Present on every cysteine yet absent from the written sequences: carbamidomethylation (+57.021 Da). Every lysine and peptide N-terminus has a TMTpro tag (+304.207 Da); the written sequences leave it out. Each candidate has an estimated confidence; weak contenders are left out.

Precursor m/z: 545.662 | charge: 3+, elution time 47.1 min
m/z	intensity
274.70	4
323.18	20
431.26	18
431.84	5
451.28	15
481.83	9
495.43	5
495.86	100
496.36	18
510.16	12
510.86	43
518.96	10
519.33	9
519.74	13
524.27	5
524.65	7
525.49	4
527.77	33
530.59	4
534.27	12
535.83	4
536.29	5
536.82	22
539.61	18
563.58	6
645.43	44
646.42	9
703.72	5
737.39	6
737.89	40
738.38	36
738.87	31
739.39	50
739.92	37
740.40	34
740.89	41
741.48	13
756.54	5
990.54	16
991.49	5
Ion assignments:
m/z 495.86: y6^2 or b6^2
m/z 645.43: y3 or b3
m/z 323.18: b3^2 or y3^2
m/z 539.61: parent-18^3
m/z 431.26: b5^2
m/z 990.54: y6 or b6
m/z 451.28: y1
m/z 756.54: y4-18
m/z 274.70: y2^2
Best match: RLASEEPPK
Confidence: 98%
Next best: none in contention
Modifications: only the fixed ones; Matched intensity: 31%; Backbone bonds with an ion: 3 of 8; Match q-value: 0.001; From protein: non-specific serine/threonine protein kinase (KY5_2389c, A0A291Q7F2); Location: 694-702; Protein's organism: Streptomyces formicae; Observed mass: 1633.964 Da; Peptide ends: one end was not made by the enzyme

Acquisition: Derived from Streptomyces formicae. Sample details: material: whole-cell biomass; medium: SFM agar; time: 5 days growth. The peptides result from digestion with trypsin. Instrument and fragmentation method: Orbitrap Eclipse, CID. Expect fragment mass errors of up to 0.5 m/z.